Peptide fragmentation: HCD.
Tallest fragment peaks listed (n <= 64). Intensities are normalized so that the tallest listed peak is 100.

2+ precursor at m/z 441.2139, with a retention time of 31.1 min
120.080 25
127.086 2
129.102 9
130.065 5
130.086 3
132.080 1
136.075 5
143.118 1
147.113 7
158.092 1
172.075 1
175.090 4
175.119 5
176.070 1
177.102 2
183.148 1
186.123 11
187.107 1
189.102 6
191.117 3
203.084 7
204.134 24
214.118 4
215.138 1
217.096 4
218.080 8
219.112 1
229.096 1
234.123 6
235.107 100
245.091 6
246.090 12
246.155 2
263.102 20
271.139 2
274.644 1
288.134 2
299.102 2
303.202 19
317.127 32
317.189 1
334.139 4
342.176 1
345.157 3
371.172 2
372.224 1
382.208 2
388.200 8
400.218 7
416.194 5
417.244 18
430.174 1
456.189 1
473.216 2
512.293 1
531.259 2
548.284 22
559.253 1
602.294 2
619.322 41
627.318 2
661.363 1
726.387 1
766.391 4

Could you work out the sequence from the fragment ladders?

The precursor sits at m/z 441.2139 with charge 2+, so the neutral mass is 880.413 Da.

Reading the y ions from the C-terminus, with water plus a proton (19.018) as the start:
y1 147.113: +128.095 = K
y2 204.134: +57.021 = G
y3 303.202: +99.068 = V
y4 417.244: +114.042 = N
y5 548.284: +131.040 = M
y6 619.322: +71.038 = A
y7 766.391: +147.069 = F
Subtracting the last y ion from MH+: 115.03 = perhaps D

b ladder from the N-terminus, baseline proton = 1.007:
b2 263.102: +262.095 = possibly D + F, or M + M
b3 334.139: +71.037 = A

From these steps alone: [gap 115.03]FAMNVGK.

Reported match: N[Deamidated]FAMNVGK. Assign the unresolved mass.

The gap of 115.03 is N[Deamidated], calculated 115.027.
Calculated mass 880.411 Da; observed 880.413 Da.

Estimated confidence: almost certain
Annotation: {"imm(F)": 120.080, "y1-H2O": 129.102, "y1-NH3": 130.086, "y1": 147.113, "internal-AM-CO": 175.090, "y2-H2O": 186.123, "y2-NH3": 187.107, "internal-FA-CO": 191.117, "internal-AM": 203.084, "y2": 204.134, "internal-NV": 214.118, "internal-FA": 219.112, "a2": 235.107, "b2-H2O": 245.091, "internal-MN": 246.090, "b2": 263.102, "internal-NVG": 271.139, "y5^2": 274.644, "y3": 303.202, "internal-AMN": 317.127, "b3": 334.139, "internal-MNV": 345.157, "y4-NH3": 400.218, "internal-AMNV": 416.194, "y4": 417.244, "y5-NH3": 531.259, "y5": 548.284, "y6-NH3": 602.294, "y6": 619.322, "y7": 766.391}